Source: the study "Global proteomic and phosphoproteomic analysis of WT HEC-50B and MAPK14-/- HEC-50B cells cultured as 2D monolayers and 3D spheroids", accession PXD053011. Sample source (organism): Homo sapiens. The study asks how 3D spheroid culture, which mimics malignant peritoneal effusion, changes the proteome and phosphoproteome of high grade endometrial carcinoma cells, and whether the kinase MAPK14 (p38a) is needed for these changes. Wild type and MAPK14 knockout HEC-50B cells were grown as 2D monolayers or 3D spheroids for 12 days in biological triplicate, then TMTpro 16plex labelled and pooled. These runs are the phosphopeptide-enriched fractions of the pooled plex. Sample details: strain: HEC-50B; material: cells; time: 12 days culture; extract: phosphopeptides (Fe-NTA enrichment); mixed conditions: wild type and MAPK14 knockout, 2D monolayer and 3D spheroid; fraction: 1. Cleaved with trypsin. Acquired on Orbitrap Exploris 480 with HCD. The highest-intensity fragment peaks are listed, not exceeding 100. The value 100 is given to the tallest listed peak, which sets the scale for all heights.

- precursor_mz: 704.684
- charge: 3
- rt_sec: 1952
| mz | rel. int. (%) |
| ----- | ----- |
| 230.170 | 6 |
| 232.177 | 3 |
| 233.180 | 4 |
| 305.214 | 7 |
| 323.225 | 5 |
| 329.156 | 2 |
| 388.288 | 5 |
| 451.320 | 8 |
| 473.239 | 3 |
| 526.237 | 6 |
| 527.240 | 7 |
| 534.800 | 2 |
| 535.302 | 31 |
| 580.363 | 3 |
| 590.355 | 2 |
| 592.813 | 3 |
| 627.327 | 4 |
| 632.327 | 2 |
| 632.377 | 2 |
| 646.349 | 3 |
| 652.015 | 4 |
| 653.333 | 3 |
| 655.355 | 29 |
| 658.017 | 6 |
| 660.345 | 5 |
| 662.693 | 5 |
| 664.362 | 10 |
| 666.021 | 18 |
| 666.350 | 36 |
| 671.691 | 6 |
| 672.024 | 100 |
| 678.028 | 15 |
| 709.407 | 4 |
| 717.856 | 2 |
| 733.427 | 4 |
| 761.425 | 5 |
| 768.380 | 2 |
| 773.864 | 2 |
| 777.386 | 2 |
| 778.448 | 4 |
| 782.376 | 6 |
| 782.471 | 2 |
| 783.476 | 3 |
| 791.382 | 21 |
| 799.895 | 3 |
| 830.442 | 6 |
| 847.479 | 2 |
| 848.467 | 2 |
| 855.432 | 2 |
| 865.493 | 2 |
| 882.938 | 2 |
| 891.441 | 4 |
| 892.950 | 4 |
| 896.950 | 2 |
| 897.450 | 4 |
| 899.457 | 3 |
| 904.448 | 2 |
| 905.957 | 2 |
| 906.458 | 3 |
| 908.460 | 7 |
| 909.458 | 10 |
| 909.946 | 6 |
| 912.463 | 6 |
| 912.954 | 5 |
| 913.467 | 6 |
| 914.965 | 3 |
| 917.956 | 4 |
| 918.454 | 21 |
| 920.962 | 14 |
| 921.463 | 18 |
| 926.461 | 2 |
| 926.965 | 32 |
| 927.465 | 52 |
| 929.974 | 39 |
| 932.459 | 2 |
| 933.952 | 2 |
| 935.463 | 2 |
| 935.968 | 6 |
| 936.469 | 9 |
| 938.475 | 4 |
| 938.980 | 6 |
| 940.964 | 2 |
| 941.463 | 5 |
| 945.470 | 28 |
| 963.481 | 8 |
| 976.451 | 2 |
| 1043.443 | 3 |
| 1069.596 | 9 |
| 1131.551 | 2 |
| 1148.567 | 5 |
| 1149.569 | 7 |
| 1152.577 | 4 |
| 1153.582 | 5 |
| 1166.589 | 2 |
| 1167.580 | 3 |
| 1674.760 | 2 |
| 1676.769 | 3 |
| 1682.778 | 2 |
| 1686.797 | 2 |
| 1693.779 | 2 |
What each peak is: y1 +K(+304.21) 451.320 | y2 +E 580.363 | y3 +E 709.407 | y4 +R 865.493 | y6 +GF 1069.596 | y6²⁺ 535.302 | y7²⁺ +D 592.813 | b3 +(+304.21)-GNR 632.377 | b4 +E 761.425 | b6 +S(+79.97)D 1043.443 | y4-NH3 848.467 | y7-NH3 1167.580 | y8-H3PO4²⁺ 627.327 | b5-H3PO4 830.442 | b6-H3PO4 945.470 | b6-H3PO4²⁺ 473.239 | b8-H3PO4 1149.569 | b9-H3PO4²⁺ 653.333 | b10-H3PO4²⁺ 717.856 | b11-H3PO4²⁺ 782.376 | a4 733.427 | parent-H3PO4³⁺ 672.024 | intact tag 305.214
Ranking: {"(+304.21)-GNRES(+79.97)DGFREEK(+304.21)": 0.99}
Modifications: a TMTpro tag on the N-terminus, phosphorylation on S5 and a TMTpro tag on K12; Calculated mass: 2111.0294 Da; Matched intensity: 31%; Backbone bonds with an ion: 8 of 11; From protein: Bcl-2-associated transcription factor 1 (BCLAF1, Q9NYF8); Protein's organism: Homo sapiens; Precursor neutral mass: 2111.030 Da; Order not shown by the fragments: G1-R3, G7-F8